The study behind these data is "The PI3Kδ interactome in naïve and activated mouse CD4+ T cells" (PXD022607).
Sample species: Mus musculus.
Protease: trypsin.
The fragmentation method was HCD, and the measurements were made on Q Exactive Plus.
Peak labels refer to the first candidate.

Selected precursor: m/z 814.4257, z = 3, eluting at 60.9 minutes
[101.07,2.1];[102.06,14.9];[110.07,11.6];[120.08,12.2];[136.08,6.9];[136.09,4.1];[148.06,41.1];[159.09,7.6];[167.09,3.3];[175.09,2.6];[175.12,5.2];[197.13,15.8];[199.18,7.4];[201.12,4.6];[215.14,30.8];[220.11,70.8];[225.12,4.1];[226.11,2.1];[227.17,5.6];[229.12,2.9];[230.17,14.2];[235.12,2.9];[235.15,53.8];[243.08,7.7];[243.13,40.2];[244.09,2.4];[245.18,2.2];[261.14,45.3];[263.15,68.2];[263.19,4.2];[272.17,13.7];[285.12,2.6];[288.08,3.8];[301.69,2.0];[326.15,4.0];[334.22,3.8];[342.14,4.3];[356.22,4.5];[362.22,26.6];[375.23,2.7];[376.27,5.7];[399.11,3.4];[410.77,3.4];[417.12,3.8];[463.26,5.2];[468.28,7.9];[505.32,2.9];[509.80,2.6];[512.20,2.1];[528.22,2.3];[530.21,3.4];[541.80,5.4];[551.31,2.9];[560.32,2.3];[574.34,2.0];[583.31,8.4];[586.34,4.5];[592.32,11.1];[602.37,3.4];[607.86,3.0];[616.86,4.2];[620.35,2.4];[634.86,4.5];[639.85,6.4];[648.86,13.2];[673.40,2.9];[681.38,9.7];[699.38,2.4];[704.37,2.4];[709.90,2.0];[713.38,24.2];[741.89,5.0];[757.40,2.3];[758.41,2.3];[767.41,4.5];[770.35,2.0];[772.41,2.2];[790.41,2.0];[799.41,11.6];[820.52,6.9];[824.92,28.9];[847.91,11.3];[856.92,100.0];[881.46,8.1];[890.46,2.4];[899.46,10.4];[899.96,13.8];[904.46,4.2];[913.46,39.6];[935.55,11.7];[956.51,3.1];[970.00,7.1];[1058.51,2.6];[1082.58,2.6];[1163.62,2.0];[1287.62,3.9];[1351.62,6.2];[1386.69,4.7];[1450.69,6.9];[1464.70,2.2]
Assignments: y1 +E = 148.06 | y2 +I = 261.14 | b7 = 1082.58 | b7++ = 541.80 | b8++ +T = 592.32 | b9++ +L = 648.86 | b10++ +E = 713.38 | b11++ +G = 741.89 | b12++ +D = 799.41 | b13++ +D = 856.92 | b14++ +L = 913.46 | b15++ +I = 970.00 | y2-H2O = 243.13 | b8-H2O++ = 583.31 | b9-H2O++ = 639.85 | b10-H2O++ = 704.37 | b12-H2O++ = 790.41 | b13-H2O++ = 847.91 | b14-H2O++ = 904.46 | internal GDD = 288.08 | internal ILE = 356.22 | internal EGDD = 417.12 | immonium E = 102.06 | immonium H = 110.07 | tag ion = 230.17
Rank 1: [+229.1629]-VHVTK[+42.0106]DMTLEGDDLILEIE (confidence 0.75)
Measured neutral mass: 2440.255 Da